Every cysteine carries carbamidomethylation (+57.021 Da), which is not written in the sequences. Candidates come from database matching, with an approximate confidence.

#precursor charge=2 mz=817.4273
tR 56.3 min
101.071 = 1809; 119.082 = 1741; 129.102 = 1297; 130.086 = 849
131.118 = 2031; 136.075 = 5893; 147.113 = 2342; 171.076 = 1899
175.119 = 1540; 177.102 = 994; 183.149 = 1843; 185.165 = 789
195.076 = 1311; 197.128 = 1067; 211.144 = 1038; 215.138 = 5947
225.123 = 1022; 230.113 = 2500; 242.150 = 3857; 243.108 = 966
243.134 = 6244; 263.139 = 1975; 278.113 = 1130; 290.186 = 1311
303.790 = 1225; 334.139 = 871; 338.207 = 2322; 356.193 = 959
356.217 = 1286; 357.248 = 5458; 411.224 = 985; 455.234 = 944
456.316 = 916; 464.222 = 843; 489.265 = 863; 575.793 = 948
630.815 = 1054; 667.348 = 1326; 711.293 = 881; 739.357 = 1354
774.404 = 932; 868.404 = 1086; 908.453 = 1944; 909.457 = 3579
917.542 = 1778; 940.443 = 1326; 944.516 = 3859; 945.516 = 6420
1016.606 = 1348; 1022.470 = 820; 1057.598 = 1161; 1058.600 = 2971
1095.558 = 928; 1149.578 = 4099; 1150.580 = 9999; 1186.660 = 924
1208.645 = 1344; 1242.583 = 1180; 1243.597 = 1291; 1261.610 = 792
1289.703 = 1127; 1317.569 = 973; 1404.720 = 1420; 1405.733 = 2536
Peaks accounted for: 147.113: y1 | 357.248: y3 | 456.316: y4 | 917.542: y9 | 1016.606: y10 | 1289.703: y13 | 1404.720: y14 | 230.113: b2 | 129.102: y1-H2O | 130.086: y1-NH3 | 101.071: imm Q
Best candidate: TQDGDTVVGTGFVPLK, probability 0.90
Monoisotopic mass: 1632.8359 Da
Share of listed intensity explained: 16%
Backbone bonds with an ion: 7 of 15
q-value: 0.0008
From protein: WD repeat-containing protein 7-like (LOC116303047, A0A6P8IMU0)
Neutral mass: 1632.840 Da
Order not fixed by the main ion series: T1-Q2, G4-T6, V8-F12, P14-L15

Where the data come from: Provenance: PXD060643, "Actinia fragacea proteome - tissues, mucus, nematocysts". Species sampled: Actinia fragacea. Sample details: material: nematocysts; extract: SDT buffer protein extract, trypsin digest. Digest: trypsin. MS used: Q Exactive HF.